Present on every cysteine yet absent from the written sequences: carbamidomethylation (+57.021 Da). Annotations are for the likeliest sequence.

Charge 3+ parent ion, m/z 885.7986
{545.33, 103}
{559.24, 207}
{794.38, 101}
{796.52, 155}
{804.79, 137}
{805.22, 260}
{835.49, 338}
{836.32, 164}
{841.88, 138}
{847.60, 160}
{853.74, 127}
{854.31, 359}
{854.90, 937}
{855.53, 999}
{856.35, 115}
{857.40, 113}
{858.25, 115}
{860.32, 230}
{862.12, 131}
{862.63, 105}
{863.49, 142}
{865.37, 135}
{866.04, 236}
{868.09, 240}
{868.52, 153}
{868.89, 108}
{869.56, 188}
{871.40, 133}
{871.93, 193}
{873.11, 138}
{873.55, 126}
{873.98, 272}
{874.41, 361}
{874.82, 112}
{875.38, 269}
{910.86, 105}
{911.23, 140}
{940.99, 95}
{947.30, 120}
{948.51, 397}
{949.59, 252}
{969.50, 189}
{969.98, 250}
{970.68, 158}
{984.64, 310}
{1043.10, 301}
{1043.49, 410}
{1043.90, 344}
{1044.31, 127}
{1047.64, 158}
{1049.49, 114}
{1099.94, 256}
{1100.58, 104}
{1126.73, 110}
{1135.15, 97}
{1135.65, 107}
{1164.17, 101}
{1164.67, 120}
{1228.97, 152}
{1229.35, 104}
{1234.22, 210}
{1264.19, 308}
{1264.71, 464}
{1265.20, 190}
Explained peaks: 559.24 (y5); 804.79 (b14++); 835.49 (y7); 836.32 (y7 isotope); 854.31 (b15++); 911.23 (b16++); 940.99 (y16++); 947.30 (b9); 948.51 (y8); 949.59 (y8 isotope); 969.50 (y17++); 984.64 (b17++); 1043.10 (y18++); 1047.64 (y9); 1164.17 (y20++); 1264.19 (y22++)
Peptide: KAEEIFGGDNRDLYVIFEGLITR
Chance of being right: 99%
Other contenders: n/a
Modified residues: none; Monoisotopic mass: 2654.3704 Da; Mass error: +1.3 ppm; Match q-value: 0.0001; Precursor neutral mass: 2654.374 Da

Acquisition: This one is from Arabidopsis thaliana. Conditions of this sample: strain: Col-0; material: seedlings; time: 12 days growth; extract: Strep-Tactin affinity purification of TST-AGO1 complexes. Enzyme used for proteolysis: trypsin. Instrument = Orbitrap Fusion; fragmentation = CID. Fragment masses are of low resolution, good to about 0.5 m/z.